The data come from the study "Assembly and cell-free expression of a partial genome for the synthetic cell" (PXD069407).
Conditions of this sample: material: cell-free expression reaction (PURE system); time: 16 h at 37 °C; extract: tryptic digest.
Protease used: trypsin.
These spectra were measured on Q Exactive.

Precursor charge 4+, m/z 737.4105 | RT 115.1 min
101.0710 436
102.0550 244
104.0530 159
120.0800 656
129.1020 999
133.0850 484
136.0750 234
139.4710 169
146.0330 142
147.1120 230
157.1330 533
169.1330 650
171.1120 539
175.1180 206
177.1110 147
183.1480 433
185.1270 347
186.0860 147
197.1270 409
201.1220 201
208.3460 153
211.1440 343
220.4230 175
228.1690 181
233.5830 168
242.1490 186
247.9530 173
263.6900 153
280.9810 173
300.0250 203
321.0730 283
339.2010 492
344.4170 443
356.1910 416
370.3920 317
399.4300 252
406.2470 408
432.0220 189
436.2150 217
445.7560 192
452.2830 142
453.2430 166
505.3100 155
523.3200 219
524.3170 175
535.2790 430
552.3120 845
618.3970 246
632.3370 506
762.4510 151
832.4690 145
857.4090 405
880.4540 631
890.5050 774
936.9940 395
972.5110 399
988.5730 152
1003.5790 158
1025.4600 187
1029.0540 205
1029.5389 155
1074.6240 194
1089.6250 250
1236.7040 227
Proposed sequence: LGANPVPLQLAIGAEEHFTGVVDLVKMK - 99%
Theoretical neutral mass: 2945.6048 Da | Precursor mass error: +2.7 ppm | Matched intensity: 73% | Bonds covered: 17 of 27 | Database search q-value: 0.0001 | Stretches of unproven order: L1-G2, P7-L8, G13-H17, G20-D23, K26-M27
Peak annotations: imm(Q) (101.0710); imm(E) (102.0550); imm(M) (104.0530); imm(F) (120.0800); y1-H2O (129.1020); y1 (147.1120); int(LA-CO) (157.1330); int(PV-CO) (169.1330); b2 (171.1120); int(PL-CO) (183.1480); int(LA) (185.1270); int(AN) (186.0860); int(PV) (197.1270); int(PL) (211.1440); int(VK) (228.1690); b3 (242.1490); int(PLQ) (339.2010); b4 (356.1910); y3 (406.2470); b5-NH3 (436.2150); int(PLQL) (452.2830); b5 (453.2430); y4 (505.3100); int(PLQLA) (523.3200); a6 (524.3170); b6-NH3 (535.2790); b6 (552.3120); y5 (618.3970); b7-NH3 (632.3370); b8 (762.4510); y16 2+ (880.4540); b9 (890.5050); y17 2+ (936.9940); y18 2+ (972.5110); y9 (988.5730); b10 (1003.5790); y19 2+ (1029.0540); b11 (1074.6240); y10 (1089.6250); y11 (1236.7040)